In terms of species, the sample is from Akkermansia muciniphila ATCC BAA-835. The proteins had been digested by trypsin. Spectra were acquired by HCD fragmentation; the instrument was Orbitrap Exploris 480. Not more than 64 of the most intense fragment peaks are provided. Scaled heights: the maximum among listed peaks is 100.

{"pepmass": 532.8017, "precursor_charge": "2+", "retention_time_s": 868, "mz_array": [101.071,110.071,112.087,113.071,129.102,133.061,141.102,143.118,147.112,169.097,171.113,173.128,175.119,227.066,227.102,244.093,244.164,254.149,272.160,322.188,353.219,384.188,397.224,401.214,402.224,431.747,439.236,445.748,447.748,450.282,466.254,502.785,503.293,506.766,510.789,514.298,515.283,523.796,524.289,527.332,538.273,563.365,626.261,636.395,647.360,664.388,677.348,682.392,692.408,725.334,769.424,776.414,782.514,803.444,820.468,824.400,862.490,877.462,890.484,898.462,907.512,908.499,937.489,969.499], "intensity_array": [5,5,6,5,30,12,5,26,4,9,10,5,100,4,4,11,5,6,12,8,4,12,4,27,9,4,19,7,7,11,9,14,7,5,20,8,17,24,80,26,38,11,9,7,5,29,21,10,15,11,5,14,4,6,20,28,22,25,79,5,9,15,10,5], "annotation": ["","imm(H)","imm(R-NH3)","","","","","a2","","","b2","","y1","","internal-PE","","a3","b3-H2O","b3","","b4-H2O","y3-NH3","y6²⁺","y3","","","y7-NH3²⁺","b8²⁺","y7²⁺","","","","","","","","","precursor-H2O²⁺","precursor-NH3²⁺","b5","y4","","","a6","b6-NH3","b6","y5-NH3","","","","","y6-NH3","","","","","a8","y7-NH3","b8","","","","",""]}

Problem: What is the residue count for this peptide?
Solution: The peptide is 9 residues long.

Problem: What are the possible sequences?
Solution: GLTVRHPER 0.98

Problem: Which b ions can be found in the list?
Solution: b2, b3, b5, b6 and b8.

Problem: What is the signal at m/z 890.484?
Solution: You are looking at b8 at m/z 890.484, which corresponds to the first 8 residues (GLTVRHPE), charge 1+.

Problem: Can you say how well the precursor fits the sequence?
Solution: Error in ppm: +0.2 (calculated m/z 532.8016).

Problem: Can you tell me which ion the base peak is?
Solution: Identity of m/z 175.119: y1 - the last residue (R), charge 1+.